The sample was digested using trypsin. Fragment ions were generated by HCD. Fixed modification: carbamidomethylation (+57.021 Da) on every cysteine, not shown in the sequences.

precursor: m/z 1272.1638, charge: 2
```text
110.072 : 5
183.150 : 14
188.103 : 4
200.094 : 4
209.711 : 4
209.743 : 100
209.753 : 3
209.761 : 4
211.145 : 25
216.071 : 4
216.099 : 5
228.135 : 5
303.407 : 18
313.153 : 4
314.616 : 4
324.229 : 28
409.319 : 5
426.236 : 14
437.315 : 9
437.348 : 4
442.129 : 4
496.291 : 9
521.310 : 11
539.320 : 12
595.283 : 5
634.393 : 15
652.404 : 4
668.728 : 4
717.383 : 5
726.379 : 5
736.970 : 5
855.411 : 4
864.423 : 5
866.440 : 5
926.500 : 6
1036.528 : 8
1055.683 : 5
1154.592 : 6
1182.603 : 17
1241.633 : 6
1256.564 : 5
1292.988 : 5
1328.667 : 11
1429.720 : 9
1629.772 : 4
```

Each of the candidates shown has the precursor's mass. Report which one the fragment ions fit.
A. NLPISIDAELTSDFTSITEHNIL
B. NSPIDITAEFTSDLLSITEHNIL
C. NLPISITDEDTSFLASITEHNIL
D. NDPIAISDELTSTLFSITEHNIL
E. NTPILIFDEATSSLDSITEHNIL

E fits best. The b and y ions that match come to 4 for A, 4 for B, 4 for C, 3 for D and 13 for E.

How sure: high, 90%
Identified fragments:
immonium H: 110.072
a2: 188.103
b2: 216.099
b3: 313.153
int PIL: 324.229
b4: 426.236
int PILI: 437.315
y4: 496.291
b5-18: 521.310
b5: 539.320
b6-18: 634.393
b6: 652.404
y6: 726.379
y8: 926.500
y10: 1154.592
y11: 1241.633
y12: 1328.667
y13: 1429.720
y15: 1629.772